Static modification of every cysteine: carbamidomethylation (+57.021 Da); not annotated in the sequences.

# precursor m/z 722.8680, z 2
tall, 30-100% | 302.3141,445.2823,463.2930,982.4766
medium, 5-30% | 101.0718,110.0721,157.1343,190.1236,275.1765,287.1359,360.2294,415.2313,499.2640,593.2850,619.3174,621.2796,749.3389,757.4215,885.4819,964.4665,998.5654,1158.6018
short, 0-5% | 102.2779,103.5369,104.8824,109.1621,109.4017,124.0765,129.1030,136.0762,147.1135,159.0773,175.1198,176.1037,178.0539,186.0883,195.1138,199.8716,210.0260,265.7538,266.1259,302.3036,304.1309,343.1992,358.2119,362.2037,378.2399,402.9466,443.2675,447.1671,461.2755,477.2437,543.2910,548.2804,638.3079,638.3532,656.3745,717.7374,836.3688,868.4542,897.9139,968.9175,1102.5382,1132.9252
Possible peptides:
  TGQCLQTLQGPNK	0.90
Chemical formula: C59H101N19O21S
Calculated mass: 1443.7140 Da
Intensity explained: 18%
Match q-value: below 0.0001
Order not fixed by the main ion series: T1-G2, P11-N12
Fragment matches:
mz,ion
147.1135,y1
358.2119,y3
415.2313,y4
543.2910,y5
656.3745,y6
757.4215,y7
885.4819,y8
998.5654,y9
1158.6018,y10
159.0773,b2
287.1359,b3
447.1671,b4
129.1030,y1-H2O
868.4542,y8-NH3
101.0718,Q immonium

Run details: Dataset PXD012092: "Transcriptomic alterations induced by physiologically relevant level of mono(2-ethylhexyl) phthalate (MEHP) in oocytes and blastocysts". The sample under study is from Bos taurus. Experimental condition: material: in vitro matured oocytes (pool of 200). Protease for the digest: trypsin. Instrument of acquisition: Q Exactive.